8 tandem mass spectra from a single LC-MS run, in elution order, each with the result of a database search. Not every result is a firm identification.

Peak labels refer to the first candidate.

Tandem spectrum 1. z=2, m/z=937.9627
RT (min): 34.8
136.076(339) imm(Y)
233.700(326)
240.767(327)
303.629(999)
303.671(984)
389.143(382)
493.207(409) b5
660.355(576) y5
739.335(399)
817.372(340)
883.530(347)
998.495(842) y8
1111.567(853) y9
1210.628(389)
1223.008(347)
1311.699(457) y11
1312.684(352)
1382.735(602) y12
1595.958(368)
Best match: ASGNYATVISHNPETK[+58.0055]K (confidence 35%); or anything else (confidence 65%)

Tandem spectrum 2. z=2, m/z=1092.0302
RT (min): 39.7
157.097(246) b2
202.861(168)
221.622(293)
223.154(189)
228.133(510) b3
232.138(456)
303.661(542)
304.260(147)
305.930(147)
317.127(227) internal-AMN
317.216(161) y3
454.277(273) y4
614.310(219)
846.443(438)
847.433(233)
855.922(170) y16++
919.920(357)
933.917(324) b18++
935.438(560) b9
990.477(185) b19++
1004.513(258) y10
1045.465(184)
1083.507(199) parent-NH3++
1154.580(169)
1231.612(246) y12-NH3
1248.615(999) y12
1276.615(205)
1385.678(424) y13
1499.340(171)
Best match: GVAMNPVEHPFGGGNHQHIGK (confidence 90%)
Order not shown by the fragments: G1-V2, M4-N5, P6-E8, P10-F11, G12-Q17, G20-K21

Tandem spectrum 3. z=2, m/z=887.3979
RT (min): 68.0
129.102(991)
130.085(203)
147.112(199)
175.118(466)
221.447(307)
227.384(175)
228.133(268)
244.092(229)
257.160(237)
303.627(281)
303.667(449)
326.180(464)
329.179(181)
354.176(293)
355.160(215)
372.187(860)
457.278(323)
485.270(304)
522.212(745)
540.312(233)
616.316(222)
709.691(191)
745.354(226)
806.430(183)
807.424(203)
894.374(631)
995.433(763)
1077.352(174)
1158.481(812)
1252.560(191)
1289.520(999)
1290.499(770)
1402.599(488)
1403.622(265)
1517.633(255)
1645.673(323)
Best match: no reliable match

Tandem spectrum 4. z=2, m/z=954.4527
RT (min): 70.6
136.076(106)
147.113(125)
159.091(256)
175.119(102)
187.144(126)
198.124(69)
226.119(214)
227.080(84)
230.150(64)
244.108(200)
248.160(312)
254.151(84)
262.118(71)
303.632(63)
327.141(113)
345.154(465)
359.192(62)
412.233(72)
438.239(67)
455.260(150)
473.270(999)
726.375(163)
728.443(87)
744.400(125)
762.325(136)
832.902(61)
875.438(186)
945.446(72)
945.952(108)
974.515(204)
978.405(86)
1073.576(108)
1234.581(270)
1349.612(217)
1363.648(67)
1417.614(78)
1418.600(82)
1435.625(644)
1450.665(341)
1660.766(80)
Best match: no peptide assigned

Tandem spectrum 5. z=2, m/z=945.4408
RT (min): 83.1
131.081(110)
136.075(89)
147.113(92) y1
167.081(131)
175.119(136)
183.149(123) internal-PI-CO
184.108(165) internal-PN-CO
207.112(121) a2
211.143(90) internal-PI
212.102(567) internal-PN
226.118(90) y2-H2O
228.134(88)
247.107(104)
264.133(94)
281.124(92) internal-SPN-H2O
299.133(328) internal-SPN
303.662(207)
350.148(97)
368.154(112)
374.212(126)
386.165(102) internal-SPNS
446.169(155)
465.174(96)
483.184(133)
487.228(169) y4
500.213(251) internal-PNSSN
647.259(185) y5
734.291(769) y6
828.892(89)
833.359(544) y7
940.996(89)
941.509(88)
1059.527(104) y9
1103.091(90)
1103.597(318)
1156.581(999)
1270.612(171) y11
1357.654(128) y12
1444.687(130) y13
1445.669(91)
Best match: FSPNSSNPIIVSC[+57.0215]GWD[-18.0106]K (confidence 90%)
Order not shown by the fragments: F1-N4, N7-P8, G14-D16

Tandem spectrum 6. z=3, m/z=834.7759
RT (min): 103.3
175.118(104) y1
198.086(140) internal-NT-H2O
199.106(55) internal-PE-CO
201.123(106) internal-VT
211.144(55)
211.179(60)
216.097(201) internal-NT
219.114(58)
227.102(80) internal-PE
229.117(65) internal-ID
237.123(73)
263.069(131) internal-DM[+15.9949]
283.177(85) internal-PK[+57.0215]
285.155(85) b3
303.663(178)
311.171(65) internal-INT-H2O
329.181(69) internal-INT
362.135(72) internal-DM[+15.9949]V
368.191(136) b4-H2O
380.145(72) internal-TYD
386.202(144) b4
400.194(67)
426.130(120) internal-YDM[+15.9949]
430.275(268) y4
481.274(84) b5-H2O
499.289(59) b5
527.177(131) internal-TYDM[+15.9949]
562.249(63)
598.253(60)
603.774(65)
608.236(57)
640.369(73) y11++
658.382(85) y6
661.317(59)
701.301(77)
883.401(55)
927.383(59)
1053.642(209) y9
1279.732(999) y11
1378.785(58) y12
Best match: GINTLVTYDM[+15.9949]VPEPK[+57.0215]IIDAALR (confidence 40%); or anything else (confidence 60%)

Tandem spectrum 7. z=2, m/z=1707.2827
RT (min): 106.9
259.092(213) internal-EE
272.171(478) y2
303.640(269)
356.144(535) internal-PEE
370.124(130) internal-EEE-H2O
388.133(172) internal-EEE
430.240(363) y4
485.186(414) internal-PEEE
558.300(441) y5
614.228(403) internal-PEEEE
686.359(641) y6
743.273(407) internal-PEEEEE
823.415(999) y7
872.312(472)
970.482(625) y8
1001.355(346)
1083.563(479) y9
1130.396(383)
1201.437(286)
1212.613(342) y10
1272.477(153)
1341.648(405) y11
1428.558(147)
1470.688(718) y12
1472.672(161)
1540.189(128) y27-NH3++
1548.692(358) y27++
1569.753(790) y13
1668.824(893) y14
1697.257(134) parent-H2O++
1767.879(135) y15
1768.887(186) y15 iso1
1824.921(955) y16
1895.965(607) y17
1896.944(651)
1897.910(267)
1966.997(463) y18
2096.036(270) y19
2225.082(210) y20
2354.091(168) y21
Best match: TTIPEEEEEEEEAAGVVVEEELFHQQGTPR isolated at M+2 (confidence 99%)
Order not shown by the fragments: T1-I3, P4-E9, G27-T28, P29-R30

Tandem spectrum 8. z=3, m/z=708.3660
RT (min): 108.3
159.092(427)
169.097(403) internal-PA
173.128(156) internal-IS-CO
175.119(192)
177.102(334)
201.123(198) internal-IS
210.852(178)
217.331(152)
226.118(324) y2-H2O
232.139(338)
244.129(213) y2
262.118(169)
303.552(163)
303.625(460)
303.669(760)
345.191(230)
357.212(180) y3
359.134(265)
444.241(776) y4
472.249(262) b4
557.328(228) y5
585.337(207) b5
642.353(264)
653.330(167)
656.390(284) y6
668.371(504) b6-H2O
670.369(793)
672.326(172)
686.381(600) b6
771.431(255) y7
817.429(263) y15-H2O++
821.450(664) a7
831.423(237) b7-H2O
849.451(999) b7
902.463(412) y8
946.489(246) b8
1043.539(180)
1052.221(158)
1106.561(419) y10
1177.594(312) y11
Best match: VRTDITYPAGFMDVISID[-18.0106]K (confidence 90%)
Order not shown by the fragments: V1-D4, G10-F11, D18-K19

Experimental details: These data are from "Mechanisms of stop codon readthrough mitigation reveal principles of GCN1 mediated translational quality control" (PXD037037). The study's record names Caenorhabditis elegans and Homo sapiens. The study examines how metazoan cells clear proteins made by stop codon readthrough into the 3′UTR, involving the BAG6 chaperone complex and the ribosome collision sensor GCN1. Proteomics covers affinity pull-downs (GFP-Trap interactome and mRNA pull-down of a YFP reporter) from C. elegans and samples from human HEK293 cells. Protease for the digest: trypsin. Mass spectrometer: Q Exactive HF. Fragmentation method: HCD.